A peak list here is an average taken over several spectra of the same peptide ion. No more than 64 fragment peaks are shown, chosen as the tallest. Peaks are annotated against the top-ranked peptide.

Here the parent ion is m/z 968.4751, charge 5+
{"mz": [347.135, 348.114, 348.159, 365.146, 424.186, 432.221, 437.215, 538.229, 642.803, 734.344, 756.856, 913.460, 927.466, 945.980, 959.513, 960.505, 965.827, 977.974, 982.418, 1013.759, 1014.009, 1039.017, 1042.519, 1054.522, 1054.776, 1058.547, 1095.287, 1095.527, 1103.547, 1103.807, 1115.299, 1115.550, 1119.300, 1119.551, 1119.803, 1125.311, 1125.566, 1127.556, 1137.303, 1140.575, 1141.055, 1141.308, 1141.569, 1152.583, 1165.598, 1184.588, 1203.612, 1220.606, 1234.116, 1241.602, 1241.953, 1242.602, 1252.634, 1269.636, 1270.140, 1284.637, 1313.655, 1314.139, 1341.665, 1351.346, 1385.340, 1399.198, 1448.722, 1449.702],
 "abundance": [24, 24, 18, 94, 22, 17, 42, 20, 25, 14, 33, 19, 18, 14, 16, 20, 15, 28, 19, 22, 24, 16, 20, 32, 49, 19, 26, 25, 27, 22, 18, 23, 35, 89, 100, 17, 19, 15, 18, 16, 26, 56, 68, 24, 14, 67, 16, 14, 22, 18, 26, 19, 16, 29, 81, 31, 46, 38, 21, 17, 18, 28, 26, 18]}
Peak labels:
437.22: y3
1284.64: y10
642.80: y10²⁺
756.86: y12²⁺
927.47: y15²⁺
977.97: y16²⁺
1184.59: y20²⁺
1234.12: y21²⁺
965.83: y25³⁺
1241.60: y32³⁺
365.15: b3
1220.61: y10-CH4SO
1448.72: y12-CH4SO
945.98: y16-CH4SO²⁺
1152.58: y20-CH4SO²⁺
347.14: b3-H2O
348.11: b3-NH3
1127.56: b19-NH3²⁺
348.16: int(YSP)
424.19: int(PYY)
538.23: int(PYYN)
1241.95: y32³⁺ isotope
1449.70: y12-CH4SO isotope
Rank 1: NYSPYYNTIDDLKDQIVDLTVGNNKTLLDIDNTRM[Oxidation]TLDDFR (prob. 90%)
Mods: oxidation on M35
Share of listed intensity explained: 34%
Order taken from the database: N1-S3, P4-I9, D10-I16, V17-T20, G22-K25, L27-D29, I30-D31, N32-D38, D39-R41

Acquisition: Source organism: Homo sapiens. Fragmentation type: HCD.